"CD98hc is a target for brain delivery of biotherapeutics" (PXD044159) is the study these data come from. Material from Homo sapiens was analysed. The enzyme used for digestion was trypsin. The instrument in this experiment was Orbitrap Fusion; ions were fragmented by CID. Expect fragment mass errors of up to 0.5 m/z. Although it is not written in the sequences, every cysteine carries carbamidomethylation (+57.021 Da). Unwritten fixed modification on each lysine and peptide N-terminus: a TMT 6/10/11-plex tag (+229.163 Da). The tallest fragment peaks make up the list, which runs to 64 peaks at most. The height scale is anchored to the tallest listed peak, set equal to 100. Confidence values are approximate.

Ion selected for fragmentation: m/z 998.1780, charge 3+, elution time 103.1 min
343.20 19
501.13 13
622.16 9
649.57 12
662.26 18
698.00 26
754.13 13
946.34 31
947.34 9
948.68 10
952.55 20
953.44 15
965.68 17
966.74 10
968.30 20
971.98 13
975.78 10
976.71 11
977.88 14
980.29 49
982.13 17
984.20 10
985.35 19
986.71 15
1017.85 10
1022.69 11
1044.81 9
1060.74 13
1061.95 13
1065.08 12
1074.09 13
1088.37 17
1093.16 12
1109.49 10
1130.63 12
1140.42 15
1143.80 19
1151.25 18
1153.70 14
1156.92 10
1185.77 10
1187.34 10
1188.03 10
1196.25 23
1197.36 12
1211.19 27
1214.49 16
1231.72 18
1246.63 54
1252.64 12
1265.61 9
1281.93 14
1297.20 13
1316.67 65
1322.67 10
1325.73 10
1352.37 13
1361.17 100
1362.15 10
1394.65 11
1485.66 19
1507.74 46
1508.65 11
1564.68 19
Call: LPSGPAEGEGQAALGPSTSEQNLASAAPR
Confidence: 0.90
Monoisotopic mass: 2991.5100 Da
Precursor mass error: +0.7 ppm
Explained intensity: 36%
Protein match: C2 calcium-dependent domain-containing protein 4C (C2CD4C, Q8TF44)
Species: Homo sapiens
Precursor neutral mass: 2991.512 Da
Stretches of unproven order: L1-Q11, P16-L23, S25-A27, P28-R29
Assigned peaks:
501.13 → y5
1485.66 → y15
1252.64 → b11
1394.65 → b13
1507.74 → b14
1564.68 → b15
1211.19 → b23^2
1246.63 → b24^2
1361.17 → b27^2
1352.37 → b27-18^2
343.20 → y3 or b1
1316.67 → b26-18^2 or y28-18^2
1325.73 → y28^2 or b26^2
1508.65 → b14 13C